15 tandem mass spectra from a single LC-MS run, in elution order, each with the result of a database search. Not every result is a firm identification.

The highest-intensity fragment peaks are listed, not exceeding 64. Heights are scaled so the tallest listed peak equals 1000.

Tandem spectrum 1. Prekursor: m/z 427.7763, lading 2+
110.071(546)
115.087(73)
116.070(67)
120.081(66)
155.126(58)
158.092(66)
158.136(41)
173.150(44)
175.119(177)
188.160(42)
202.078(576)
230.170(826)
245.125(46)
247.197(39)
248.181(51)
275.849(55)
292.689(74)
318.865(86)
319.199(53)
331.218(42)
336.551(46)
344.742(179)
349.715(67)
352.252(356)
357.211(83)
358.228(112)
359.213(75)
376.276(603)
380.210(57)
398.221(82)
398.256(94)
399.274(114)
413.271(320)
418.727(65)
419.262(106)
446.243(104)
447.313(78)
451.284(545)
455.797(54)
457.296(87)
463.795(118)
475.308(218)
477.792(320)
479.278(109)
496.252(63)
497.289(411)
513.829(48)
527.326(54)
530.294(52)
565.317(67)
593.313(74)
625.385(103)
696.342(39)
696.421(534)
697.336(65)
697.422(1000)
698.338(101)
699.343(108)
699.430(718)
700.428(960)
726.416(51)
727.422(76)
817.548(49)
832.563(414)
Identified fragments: nothing assigned
Matches: no peptide assigned

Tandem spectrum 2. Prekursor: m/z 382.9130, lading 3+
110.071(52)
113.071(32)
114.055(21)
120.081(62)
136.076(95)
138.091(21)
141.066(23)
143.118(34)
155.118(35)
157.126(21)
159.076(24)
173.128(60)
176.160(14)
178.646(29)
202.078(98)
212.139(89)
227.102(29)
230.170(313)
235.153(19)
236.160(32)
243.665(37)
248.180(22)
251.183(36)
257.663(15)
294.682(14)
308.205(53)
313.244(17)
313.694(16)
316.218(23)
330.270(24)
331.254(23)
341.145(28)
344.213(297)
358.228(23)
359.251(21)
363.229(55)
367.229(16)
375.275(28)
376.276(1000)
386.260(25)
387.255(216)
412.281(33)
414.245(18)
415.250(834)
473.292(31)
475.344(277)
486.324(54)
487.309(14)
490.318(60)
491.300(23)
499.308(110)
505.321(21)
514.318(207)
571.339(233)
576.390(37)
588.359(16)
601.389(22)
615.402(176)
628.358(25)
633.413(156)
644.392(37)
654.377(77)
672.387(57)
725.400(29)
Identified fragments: 376.28 [y(1)] | 475.34 [y(2)] | 576.39 [y(3)] | 633.41 [y(4)] | 344.21 [b(1)] | 415.25 [b(2)] | 514.32 [b(3)] | 571.34 [b(4)] | 672.39 [b(5)] | 359.25 [y(1)-NH3] | 615.40 [y(4)-H2O] | 308.21 [y(4)-H2O 2+] | 358.23 [y(5)-NH3 2+] | 654.38 [b(5)-H2O] | 316.22 [a(1)] | 387.26 [a(2)] | 486.32 [a(3)] | 644.39 [a(5)] | 141.07 [internal GT-H2O] | 159.08 [internal GT] | 230.17 [tag ion]
Matches:
- [TMT6plex]-NAVGTVK[TMT6plex]: 90%

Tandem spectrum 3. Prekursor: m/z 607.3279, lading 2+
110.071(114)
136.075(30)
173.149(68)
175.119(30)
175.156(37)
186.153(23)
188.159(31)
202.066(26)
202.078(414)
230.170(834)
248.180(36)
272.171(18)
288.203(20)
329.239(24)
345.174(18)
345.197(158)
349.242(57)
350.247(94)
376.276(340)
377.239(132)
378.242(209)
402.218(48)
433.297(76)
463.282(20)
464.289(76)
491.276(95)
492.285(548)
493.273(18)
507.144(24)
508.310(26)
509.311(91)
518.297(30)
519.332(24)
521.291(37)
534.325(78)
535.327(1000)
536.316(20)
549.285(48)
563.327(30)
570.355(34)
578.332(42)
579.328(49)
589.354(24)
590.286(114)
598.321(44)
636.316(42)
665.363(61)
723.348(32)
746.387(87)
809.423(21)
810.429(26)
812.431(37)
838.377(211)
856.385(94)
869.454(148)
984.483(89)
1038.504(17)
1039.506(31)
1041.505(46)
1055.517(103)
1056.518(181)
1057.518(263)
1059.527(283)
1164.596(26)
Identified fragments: 376.28 [y(1)] | 578.33 [y(3)] | 665.36 [y(4)] | 812.43 [y(5)] | 869.45 [y(6)] | 345.20 [b(1)] | 402.22 [b(2)] | 549.29 [b(3)] | 636.32 [b(4)] | 723.35 [b(5)] | 838.38 [b(6)] | 521.29 [a(3)] | 598.32 [parent-H2O 2+] | 230.17 [tag ion]
Matches:
- [TMT6plex]-DGFSSDK[TMT6plex]: 90%

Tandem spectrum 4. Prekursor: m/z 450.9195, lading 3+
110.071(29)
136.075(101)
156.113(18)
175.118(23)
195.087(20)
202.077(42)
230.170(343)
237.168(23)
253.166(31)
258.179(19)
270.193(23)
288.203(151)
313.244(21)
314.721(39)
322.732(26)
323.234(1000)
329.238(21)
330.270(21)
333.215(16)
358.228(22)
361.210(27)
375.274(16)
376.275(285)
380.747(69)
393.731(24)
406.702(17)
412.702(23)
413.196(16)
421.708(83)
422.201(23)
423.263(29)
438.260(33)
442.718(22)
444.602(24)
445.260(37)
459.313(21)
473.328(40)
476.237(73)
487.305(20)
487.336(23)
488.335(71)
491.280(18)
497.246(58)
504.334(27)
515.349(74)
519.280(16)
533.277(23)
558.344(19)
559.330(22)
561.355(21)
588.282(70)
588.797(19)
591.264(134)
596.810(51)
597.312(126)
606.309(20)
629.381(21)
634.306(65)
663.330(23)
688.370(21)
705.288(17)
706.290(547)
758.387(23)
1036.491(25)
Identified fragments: 376.28 [y(1)] | 323.23 [y(3) 2+] | 380.75 [y(4) 2+] | 438.26 [y(5) 2+] | 361.21 [b(1)] | 476.24 [b(2)] | 591.26 [b(3)] | 706.29 [b(4)] | 515.35 [y(2)-NH3] | 258.18 [y(2)-NH3 2+] | 314.72 [y(3)-NH3 2+] | 333.22 [a(1)] | 270.19 [internal IR] | 230.17 [tag ion]
Matches:
- [TMT6plex]-MDDDIRK[TMT6plex]: 85%

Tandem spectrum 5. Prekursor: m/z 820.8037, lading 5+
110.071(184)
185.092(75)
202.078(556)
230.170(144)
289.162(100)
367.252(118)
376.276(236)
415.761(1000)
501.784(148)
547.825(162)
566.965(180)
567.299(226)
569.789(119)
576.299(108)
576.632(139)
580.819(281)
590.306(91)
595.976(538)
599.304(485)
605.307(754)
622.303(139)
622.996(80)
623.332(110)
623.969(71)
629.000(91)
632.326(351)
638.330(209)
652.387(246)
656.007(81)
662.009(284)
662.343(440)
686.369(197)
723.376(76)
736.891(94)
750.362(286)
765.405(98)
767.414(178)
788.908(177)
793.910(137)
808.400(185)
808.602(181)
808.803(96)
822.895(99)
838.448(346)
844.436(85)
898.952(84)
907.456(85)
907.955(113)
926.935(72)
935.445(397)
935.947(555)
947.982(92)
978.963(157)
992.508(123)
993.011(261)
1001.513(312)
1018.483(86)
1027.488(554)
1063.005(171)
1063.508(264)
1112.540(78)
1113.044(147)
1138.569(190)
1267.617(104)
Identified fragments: 376.28 [y(1)] | 652.39 [y(3)] | 767.41 [y(4)] | 838.45 [y(5)] | 1001.51 [y(6)] | 1138.57 [y(7)] | 569.79 [y(7) 2+] | 1267.62 [y(8)] | 935.45 [y(13) 2+] | 623.97 [y(13) 3+] | 978.96 [y(14) 2+] | 1027.49 [y(15) 2+] | 1063.01 [y(16) 2+] | 1112.54 [y(17) 2+] | 926.94 [y(13)-NH3 2+] | 1018.48 [y(15)-H2O 2+] | 110.07 [immonium H] | 230.17 [tag ion] | 935.95 [y(13) 2+ 13C] | 1063.51 [y(16) 2+ 13C] | 1113.04 [y(17) 2+ 13C]
Matches:
- [TMT6plex]-K[TMT6plex]AGNGDTGPNTGGM[Oxidation]GSVAPSPEFTQEHYADFEK[TMT6plex]: 90%

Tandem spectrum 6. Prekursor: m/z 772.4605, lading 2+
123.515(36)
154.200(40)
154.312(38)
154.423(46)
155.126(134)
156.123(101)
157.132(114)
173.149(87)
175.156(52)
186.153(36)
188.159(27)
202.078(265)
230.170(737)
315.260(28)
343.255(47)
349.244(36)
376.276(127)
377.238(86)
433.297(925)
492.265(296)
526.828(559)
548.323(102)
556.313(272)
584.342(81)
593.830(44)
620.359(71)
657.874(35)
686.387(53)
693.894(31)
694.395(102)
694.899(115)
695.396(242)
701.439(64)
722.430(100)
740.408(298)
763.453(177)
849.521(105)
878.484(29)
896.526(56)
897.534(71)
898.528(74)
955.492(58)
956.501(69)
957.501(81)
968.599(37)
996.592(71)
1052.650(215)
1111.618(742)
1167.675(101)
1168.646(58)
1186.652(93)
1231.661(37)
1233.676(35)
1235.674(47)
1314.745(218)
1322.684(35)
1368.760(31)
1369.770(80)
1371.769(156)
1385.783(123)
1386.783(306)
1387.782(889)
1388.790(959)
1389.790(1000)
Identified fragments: 376.28 [y(1)] | 433.30 [y(2)] | 548.32 [y(3)] | 695.40 [y(4)] | 1052.65 [y(5)] | 526.83 [y(5) 2+] | 1167.68 [y(6)] | 584.34 [y(6) 2+] | 377.24 [b(1)] | 492.27 [b(2)] | 849.52 [b(3)] | 996.59 [b(4)] | 1111.62 [b(5)] | 556.31 [b(5) 2+] | 1168.65 [b(6)] | 349.24 [a(1)] | 968.60 [a(4)] | 763.45 [parent-H2O 2+] | 620.36 [internal DK[TMT6plex]F] | 230.17 [tag ion]
Matches:
- [TMT6plex]-FDK[TMT6plex]FDGK[TMT6plex]: 90%

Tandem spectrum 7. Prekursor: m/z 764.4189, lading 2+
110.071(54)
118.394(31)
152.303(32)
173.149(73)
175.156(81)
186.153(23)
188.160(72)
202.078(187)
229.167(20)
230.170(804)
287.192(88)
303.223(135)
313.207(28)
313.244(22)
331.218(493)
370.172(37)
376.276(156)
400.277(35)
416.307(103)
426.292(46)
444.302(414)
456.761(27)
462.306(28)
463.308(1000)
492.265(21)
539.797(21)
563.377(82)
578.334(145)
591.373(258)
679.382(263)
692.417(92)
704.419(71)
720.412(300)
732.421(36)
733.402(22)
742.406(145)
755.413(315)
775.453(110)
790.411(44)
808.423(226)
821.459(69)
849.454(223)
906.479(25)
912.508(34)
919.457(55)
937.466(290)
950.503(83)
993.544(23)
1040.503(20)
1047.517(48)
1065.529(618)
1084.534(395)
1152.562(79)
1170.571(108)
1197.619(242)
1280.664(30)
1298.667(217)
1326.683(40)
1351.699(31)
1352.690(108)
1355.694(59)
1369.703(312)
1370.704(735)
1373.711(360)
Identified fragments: 376.28 [y(1)] | 463.31 [y(2)] | 578.33 [y(3)] | 679.38 [y(4)] | 808.42 [y(5)] | 937.47 [y(6)] | 1084.53 [y(7)] | 1197.62 [y(8)] | 331.22 [b(1)] | 444.30 [b(2)] | 591.37 [b(3)] | 720.41 [b(4)] | 849.45 [b(5)] | 950.50 [b(6)] | 1065.53 [b(7)] | 1152.56 [b(8)] | 790.41 [y(5)-H2O] | 919.46 [y(6)-H2O] | 426.29 [b(2)-H2O] | 1047.52 [b(7)-H2O] | 303.22 [a(1)] | 416.31 [a(2)] | 563.38 [a(3)] | 692.42 [a(4)] | 821.46 [a(5)] | 755.41 [parent-H2O 2+] | 230.17 [tag ion]
Matches:
- [TMT6plex]-TLFEETDSK[TMT6plex]: 99%

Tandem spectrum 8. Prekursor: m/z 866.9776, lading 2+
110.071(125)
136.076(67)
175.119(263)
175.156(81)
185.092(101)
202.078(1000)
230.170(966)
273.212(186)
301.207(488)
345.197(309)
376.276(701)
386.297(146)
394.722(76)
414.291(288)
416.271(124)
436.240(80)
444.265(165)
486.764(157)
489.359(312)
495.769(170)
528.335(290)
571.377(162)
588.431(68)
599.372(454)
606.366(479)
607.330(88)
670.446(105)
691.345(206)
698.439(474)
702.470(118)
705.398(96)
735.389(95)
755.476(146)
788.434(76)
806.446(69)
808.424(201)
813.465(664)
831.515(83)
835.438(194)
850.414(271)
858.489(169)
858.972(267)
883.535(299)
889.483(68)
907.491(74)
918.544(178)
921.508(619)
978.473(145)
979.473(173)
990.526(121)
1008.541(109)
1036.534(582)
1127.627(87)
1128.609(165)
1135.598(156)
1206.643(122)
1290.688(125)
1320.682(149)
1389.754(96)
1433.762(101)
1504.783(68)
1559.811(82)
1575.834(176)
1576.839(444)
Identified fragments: 175.12 [y(1)] | 755.48 [y(7)] | 883.54 [y(8)] | 345.20 [b(1)] | 444.27 [b(2)] | 607.33 [b(3)] | 735.39 [b(4)] | 850.41 [b(5)] | 978.47 [b(6)] | 416.27 [a(2)] | 136.08 [immonium Y] | 230.17 [tag ion] | 979.47 [b(6) 13C]
Matches:
- [TMT6plex]-DVYQDQPTVAVLR: 90%

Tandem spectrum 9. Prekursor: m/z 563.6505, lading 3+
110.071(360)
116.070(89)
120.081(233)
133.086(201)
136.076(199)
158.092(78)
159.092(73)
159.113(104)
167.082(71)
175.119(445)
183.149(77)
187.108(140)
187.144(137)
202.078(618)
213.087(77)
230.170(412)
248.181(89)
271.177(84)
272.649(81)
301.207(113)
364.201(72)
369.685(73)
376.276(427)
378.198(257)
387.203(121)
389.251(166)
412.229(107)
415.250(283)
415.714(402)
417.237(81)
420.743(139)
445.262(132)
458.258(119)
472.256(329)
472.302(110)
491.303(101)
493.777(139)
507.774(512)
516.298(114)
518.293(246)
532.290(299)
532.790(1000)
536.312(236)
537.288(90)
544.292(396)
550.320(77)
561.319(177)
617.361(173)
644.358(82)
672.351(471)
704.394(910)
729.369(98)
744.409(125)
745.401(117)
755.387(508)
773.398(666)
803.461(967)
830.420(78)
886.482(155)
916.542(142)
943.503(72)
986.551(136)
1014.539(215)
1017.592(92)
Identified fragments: 175.12 [y(1)] | 389.25 [y(3)] | 518.29 [y(4)] | 617.36 [y(5)] | 704.39 [y(6)] | 803.46 [y(7)] | 916.54 [y(8)] | 1017.59 [y(9)] | 301.21 [b(1)] | 415.25 [b(2)] | 544.29 [b(3)] | 672.35 [b(4)] | 773.40 [b(5)] | 886.48 [b(6)] | 158.09 [y(1)-NH3] | 271.18 [y(2)-NH3] | 755.39 [b(5)-H2O] | 516.30 [a(3)] | 644.36 [a(4)] | 745.40 [a(5)] | 159.11 [internal VS-CO] | 187.11 [internal VS] | 230.17 [tag ion]
Matches:
- [TMT6plex]-ANEQTIVSVETLR: 99%

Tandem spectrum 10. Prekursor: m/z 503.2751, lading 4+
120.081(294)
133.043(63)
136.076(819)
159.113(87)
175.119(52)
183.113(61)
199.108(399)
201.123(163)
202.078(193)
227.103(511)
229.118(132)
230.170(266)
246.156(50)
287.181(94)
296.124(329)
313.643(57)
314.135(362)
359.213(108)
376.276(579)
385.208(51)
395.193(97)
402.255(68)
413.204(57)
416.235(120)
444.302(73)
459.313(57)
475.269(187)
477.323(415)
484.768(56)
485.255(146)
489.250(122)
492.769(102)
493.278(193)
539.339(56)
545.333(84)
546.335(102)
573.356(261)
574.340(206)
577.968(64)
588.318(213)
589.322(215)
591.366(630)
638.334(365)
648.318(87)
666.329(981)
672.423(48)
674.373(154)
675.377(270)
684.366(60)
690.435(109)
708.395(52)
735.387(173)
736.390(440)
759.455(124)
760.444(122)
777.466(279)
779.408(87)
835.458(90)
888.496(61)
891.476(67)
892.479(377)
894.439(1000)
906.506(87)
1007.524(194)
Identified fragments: 376.28 [y(1)] | 477.32 [y(2)] | 591.37 [y(3)] | 690.44 [y(4)] | 777.47 [y(5)] | 906.51 [y(6)] | 359.21 [b(1)] | 416.24 [b(2)] | 666.33 [b(4)] | 779.41 [b(5)] | 894.44 [b(6)] | 1007.52 [b(7)] | 459.31 [y(2)-H2O] | 573.36 [y(3)-H2O] | 574.34 [y(3)-NH3] | 287.18 [y(3)-H2O 2+] | 672.42 [y(4)-H2O] | 759.46 [y(5)-H2O] | 760.44 [y(5)-NH3] | 888.50 [y(6)-H2O] | 493.28 [y(7)-H2O 2+] | 485.26 [b(3)-H2O] | 648.32 [b(4)-H2O] | 475.27 [a(3)] | 638.33 [a(4)] | 199.11 [internal PE-CO] | 201.12 [internal LD-CO] | 227.10 [internal PE] | 229.12 [internal LD] | 296.12 [internal PES-H2O] | 314.14 [internal PES] | 413.20 [internal PESV] | 136.08 [immonium Y] | 230.17 [tag ion]
Matches:
- [TMT6plex]-EGSYLDLPESVNTK[TMT6plex]: 99%

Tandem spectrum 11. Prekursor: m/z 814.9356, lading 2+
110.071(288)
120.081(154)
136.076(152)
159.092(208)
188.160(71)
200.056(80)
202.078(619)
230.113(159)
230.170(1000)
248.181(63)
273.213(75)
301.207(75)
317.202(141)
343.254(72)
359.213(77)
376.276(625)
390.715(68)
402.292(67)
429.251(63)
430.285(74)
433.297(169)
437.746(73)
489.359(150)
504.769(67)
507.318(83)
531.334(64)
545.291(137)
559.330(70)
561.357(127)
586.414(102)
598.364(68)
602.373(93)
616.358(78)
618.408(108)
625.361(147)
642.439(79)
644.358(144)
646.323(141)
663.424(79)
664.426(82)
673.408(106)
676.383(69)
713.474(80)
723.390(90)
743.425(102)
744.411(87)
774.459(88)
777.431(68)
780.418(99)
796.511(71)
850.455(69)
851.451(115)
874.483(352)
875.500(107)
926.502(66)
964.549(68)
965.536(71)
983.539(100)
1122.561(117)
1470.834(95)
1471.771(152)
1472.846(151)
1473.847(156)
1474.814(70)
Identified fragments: 376.28 [y(1)] | 507.32 [y(2)] | 723.39 [y(4)] | 983.54 [y(6)] | 301.21 [b(1)] | 646.32 [b(4)] | 1122.56 [b(8)] | 965.54 [y(6)-H2O] | 273.21 [a(1)] | 120.08 [immonium F] | 230.17 [tag ion]
Matches:
- [TMT6plex]-ATEDFISEMK[TMT6plex]: 65%

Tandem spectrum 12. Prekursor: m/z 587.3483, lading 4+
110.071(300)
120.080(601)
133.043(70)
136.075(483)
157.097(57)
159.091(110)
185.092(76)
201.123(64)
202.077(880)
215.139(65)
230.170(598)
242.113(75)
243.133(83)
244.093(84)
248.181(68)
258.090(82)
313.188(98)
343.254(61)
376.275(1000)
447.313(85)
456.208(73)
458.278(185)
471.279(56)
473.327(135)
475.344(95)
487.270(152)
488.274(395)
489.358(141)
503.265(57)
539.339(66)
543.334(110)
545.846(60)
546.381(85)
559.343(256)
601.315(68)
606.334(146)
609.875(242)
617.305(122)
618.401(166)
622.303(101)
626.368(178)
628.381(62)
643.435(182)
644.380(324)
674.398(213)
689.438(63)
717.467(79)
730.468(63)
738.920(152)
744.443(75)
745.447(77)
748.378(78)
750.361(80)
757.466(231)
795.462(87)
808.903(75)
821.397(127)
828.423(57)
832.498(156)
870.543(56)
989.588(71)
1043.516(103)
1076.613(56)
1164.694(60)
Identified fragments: 376.28 [y(1)] | 475.34 [y(2)] | 545.85 [y(5) 2+] | 609.88 [y(7) 2+] | 674.40 [y(8) 2+] | 738.92 [y(9) 2+] | 795.46 [y(10) 2+] | 343.25 [b(1)] | 543.33 [b(3)] | 644.38 [b(4)] | 757.47 [b(5)] | 870.54 [b(6)] | 626.37 [b(4)-H2O] | 230.17 [tag ion]
Matches:
- [TMT6plex]-LAETILEEGAK[TMT6plex]EEVK[TMT6plex]: 99%

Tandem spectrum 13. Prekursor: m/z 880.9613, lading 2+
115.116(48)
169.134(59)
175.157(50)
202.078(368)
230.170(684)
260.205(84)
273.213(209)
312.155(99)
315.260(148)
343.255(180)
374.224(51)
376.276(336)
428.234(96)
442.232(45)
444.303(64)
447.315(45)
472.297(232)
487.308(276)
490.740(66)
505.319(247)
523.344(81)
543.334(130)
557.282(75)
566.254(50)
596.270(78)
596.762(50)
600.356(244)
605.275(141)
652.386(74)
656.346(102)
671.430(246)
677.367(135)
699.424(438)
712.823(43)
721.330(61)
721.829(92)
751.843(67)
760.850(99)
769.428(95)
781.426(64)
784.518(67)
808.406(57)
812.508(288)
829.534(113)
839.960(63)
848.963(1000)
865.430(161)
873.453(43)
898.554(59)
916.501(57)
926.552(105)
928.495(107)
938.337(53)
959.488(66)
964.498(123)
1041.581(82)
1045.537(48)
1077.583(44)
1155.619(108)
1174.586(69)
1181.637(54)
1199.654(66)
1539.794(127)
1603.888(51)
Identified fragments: 376.28 [y(1)] | 523.34 [y(2)] | 652.39 [y(3)] | 781.43 [y(4)] | 928.50 [y(5)] | 1041.58 [y(6)] | 428.23 [b(2)-CH4SO] | 656.35 [b(4)-CH4SO] | 769.43 [b(5)-CH4SO] | 916.50 [b(6)-CH4SO] | 1045.54 [b(7)-CH4SO] | 1174.59 [b(8)-CH4SO] | 848.96 [parent-CH4SO 2+] | 230.17 [tag ion]
Matches:
- [TMT6plex]-M[Oxidation]DEVIFEEFK[TMT6plex]: 90%

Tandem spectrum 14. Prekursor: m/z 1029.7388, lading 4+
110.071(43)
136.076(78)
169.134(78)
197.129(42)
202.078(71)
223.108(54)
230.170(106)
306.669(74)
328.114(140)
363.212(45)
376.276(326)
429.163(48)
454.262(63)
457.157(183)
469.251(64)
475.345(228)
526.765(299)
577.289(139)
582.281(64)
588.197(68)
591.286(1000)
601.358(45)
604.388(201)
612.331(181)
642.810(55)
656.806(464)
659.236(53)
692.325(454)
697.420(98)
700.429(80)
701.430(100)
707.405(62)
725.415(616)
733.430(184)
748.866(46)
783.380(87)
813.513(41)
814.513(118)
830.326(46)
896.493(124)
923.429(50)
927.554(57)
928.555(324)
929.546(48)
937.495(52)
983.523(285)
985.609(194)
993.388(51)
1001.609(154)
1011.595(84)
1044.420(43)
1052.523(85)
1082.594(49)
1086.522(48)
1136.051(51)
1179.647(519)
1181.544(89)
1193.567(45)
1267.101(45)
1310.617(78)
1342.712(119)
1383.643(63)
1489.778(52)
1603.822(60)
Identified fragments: nothing assigned
Matches: unassigned

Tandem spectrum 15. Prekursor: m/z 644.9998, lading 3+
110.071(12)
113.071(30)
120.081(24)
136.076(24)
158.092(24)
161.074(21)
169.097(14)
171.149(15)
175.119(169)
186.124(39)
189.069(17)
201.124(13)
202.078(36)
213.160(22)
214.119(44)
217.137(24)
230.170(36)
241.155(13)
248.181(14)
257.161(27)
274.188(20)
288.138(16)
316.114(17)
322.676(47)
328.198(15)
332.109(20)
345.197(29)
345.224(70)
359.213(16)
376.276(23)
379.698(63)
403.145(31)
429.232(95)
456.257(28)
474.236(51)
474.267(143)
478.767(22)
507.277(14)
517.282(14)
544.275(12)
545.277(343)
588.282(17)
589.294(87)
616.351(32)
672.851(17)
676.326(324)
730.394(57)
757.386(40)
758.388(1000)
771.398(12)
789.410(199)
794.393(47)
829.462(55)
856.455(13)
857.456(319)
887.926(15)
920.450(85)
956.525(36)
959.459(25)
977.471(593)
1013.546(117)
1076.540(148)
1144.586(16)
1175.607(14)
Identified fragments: 175.12 [y(1)] | 274.19 [y(2)] | 345.22 [y(3)] | 474.27 [y(4)] | 589.29 [y(5)] | 676.33 [y(6)] | 789.41 [y(7)] | 920.45 [y(8)] | 977.47 [y(9)] | 1076.54 [y(10)] | 1175.61 [y(11)] | 359.21 [b(1)] | 474.24 [b(2)] | 545.28 [b(3)] | 758.39 [b(5)] | 857.46 [b(6)] | 956.53 [b(7)] | 1013.55 [b(8)] | 1144.59 [b(9)] | 158.09 [y(1)-NH3] | 257.16 [y(2)-NH3] | 328.20 [y(3)-NH3] | 456.26 [y(4)-H2O] | 771.40 [y(7)-H2O] | 959.46 [y(9)-H2O] | 517.28 [a(3)] | 730.39 [a(5)] | 829.46 [a(6)] | 161.07 [internal GM-CO] | 186.12 [internal VN-CO] | 189.07 [internal GM] | 201.12 [internal LS] | 214.12 [internal VN] | 288.14 [internal VGM] | 316.11 [internal DEA] | 332.11 [internal SDE] | 403.15 [internal SDEA] | 230.17 [tag ion]
Matches:
- [TMT6plex]-EDAVNVVGMLSDEAVR: 99%

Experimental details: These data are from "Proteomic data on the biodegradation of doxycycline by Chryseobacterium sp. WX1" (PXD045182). Material from Chryseobacterium sp. P567 was analysed. Experimental condition: strain: WX1; material: cells; time: 24 h; medium: doxycycline degradation medium. Digested with trypsin. Run on Orbitrap Exploris 480, fragmented with HCD.